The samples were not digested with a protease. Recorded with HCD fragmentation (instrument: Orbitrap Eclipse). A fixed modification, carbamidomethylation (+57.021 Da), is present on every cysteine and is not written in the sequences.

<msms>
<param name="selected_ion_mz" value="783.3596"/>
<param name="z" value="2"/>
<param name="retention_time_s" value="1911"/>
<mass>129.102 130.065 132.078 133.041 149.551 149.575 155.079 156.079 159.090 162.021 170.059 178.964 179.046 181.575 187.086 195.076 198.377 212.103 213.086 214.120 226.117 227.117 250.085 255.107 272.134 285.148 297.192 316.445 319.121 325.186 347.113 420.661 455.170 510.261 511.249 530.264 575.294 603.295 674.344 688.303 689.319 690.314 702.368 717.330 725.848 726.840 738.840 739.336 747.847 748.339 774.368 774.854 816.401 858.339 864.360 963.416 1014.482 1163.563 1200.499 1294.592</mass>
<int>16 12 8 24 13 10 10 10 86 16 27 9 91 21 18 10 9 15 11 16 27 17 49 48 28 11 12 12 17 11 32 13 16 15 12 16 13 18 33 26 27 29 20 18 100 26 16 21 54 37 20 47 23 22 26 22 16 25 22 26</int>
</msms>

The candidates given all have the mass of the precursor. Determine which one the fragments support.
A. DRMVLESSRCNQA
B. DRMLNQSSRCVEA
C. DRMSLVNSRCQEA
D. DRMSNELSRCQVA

The peptide is DRMSLVNSRCQEA (C). The number of matched b and y ions is 5 for A, 5 for B, 11 for C and 5 for D.

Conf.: 99%
What each peak is: y7 864.36; y8 963.42; y10 1163.56; y11 1294.59; y12(2+) 725.85; b2 272.13; b5 603.30; b6 702.37; b7 816.40; b9(2+) 530.26; b12(2+) 738.84; y12-17(2+) 717.33; b2-17 255.11; a5 575.29; prec-18(2+) 774.37; prec-17(2+) 774.85; b12(2+) iso1 739.34